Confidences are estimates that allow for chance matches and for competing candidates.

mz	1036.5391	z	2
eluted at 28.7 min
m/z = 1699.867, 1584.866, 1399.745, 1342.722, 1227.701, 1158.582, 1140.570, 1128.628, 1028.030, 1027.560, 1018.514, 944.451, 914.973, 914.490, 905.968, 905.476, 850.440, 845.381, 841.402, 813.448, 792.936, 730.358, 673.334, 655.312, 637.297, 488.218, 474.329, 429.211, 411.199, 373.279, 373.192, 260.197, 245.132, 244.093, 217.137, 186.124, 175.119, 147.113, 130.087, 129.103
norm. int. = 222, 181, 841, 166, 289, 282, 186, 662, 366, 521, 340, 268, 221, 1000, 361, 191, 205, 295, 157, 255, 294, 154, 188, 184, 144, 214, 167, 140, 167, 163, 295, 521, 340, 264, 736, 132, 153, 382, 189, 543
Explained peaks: 129.103 is y_1-H2O; 130.087 is y_1-NH3; 147.113 is y_1; 186.124 is internal-GK; 217.137 is a_2; 244.093 is internal-QD; 245.132 is b_2; 260.197 is y_2; 373.192 is b_3; 373.279 is y_3; 429.211 is internal-QDGK; 474.329 is y_4; 488.218 is b_4; 673.334 is b_6; 730.358 is b_7; 792.936 is y_16++; 813.448 is y_8; 841.402 is b_17-H2O++; 845.381 is b_8; 850.440 is y_17++; 905.476 is y_18-H2O++; 905.968 is y_18-NH3++; 914.490 is y_9; 944.451 is b_9; 1028.030 is p-NH3++; 1128.628 is y_11; 1140.570 is b_11-H2O; 1158.582 is b_11; 1227.701 is y_12; 1342.722 is y_13; 1399.745 is y_14; 1584.866 is y_16
Peptide: MIQDGKGDVTITND[Dehydrated]GATILK, 0.75; else MIQDGKGDVTIT[Dehydrated]NDGATILK, 0.05
The site of the modification is ambiguous.
Neutral mass: 2071.064 Da

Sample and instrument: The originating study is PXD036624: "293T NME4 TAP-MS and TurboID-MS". In terms of species, the sample is from Homo sapiens. Sample details: strain: HEK293T; material: cells; treatment: bait: NME4. Proteins were subjected to digestion with trypsin. Fragmentation was carried out by HCD, with Q Exactive HF as the instrument.